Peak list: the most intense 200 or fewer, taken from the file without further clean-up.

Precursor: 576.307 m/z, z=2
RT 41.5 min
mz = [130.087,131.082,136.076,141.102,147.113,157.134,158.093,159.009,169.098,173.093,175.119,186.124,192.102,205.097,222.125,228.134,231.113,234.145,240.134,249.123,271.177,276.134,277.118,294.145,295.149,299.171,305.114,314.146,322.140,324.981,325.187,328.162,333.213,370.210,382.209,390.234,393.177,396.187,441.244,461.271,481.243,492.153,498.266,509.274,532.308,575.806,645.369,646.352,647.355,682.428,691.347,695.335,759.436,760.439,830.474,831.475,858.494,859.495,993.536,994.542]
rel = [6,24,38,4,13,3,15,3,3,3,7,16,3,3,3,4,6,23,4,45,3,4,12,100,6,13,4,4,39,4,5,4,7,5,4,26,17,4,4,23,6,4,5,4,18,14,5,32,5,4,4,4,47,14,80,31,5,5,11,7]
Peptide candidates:
* [Carbamidomethyl]-TYALNAAGVSK [0.70]
Observed mass: 1150.599 Da
Peaks accounted for:
m/z 130.087: y1-NH3
m/z 131.082: a1
m/z 136.076: imm. Y
m/z 147.113: y1
m/z 228.134: internal LN
m/z 234.145: y2
m/z 294.145: a2
m/z 295.149: a2 isotope
m/z 299.171: internal ALN
m/z 314.146: internal NAAG
m/z 322.140: b2
m/z 333.213: y3
m/z 370.210: internal ALNA
m/z 390.234: y4
m/z 393.177: b3
m/z 461.271: y5
m/z 532.308: y6
m/z 646.352: y7
m/z 647.355: y7 isotope
m/z 691.347: b6
m/z 759.436: y8
m/z 760.439: y8 isotope
m/z 830.474: y9
m/z 831.475: y9 isotope
m/z 993.536: y10
m/z 994.542: y10 isotope

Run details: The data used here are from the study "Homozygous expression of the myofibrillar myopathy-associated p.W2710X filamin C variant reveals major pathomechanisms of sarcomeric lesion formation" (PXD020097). The sample analysed here came from Mus musculus. The sample: material: soleus muscle fiber sarcoplasm, laser-microdissected; extract: tryptic digest. The digesting enzyme was trypsin. Data were collected on Q Exactive.